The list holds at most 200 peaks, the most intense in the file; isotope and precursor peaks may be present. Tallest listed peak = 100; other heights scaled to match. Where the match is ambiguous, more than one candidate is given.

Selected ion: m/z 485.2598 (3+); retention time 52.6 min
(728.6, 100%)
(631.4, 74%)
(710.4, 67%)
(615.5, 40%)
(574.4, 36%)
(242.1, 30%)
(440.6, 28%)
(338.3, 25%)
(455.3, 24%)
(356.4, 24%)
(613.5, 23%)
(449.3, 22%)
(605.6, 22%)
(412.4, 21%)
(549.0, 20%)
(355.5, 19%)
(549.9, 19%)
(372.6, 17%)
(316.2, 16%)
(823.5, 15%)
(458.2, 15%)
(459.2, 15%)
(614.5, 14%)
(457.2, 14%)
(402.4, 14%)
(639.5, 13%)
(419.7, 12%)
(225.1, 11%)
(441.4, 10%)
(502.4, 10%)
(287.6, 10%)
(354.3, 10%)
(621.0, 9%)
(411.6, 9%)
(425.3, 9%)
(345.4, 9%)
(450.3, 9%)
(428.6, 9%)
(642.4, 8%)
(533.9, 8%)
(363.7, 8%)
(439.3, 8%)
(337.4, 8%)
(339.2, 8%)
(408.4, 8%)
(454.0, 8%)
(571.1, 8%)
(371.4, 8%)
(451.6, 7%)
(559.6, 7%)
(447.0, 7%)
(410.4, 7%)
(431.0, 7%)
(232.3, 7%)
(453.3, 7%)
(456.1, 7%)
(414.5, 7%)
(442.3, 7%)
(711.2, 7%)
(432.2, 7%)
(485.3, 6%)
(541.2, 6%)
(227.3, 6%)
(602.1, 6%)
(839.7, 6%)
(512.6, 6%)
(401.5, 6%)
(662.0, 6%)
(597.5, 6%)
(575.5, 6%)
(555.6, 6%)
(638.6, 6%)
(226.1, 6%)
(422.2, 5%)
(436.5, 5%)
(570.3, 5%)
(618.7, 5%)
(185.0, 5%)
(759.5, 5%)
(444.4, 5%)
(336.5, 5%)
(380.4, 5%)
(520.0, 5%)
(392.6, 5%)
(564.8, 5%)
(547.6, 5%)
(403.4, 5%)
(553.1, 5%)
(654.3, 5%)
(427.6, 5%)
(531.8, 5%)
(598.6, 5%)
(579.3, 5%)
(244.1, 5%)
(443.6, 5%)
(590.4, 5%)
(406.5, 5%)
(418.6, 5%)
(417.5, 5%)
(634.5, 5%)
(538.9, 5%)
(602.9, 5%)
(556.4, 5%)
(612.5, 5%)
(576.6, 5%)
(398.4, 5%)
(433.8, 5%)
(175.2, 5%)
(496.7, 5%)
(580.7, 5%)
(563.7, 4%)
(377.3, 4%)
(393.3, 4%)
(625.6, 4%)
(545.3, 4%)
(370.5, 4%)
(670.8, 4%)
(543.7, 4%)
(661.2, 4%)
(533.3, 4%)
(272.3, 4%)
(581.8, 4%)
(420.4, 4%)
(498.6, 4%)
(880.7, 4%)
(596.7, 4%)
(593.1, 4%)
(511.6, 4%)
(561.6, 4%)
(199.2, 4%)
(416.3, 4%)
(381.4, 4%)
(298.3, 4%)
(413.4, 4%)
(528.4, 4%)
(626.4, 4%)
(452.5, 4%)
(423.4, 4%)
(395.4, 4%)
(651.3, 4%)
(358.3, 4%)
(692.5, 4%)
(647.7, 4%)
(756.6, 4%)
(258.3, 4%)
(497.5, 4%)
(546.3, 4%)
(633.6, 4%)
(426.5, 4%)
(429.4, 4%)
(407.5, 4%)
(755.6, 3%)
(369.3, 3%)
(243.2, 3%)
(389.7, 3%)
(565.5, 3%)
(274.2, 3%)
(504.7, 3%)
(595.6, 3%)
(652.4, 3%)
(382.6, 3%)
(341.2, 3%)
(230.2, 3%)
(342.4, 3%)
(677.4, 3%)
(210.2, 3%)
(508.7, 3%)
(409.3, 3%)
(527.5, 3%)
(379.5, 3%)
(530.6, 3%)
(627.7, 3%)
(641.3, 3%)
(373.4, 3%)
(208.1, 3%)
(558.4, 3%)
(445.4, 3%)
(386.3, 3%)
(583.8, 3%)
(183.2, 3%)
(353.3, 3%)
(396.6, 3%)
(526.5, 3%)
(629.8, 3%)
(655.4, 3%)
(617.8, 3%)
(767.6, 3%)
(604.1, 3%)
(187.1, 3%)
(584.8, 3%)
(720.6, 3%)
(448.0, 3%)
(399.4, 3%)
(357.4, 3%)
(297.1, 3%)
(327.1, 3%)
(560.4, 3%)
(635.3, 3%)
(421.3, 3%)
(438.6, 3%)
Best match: ILEPDAALGN(+0.98)GGLGR
How sure: 99%
Close rivals: none
Modifications: deamidation on N10
Formula: C62H104N18O22
Calculated mass: 1452.7573 Da
Error: +0.2 ppm
Share of listed intensity explained: 22%
Cleavages seen: 9 of 14
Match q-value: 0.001
Measured neutral mass: 1452.758 Da
Peak labels: y1 (175.2); y2 (232.3); y7^2+ (316.2); b3-H2O (338.3); y3 (345.4); b3 (356.4); b3 isotope (357.4); y4 (402.4); y4 isotope (403.4); b8^2+ (412.4); y6 (574.4); y6 isotope (575.5); y7 (631.4); b6 (639.5); b7 (710.4); b7 isotope (711.2); b8 (823.5)

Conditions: Digested with trypsin. The fragment scans are low resolution (about ±0.5 m/z).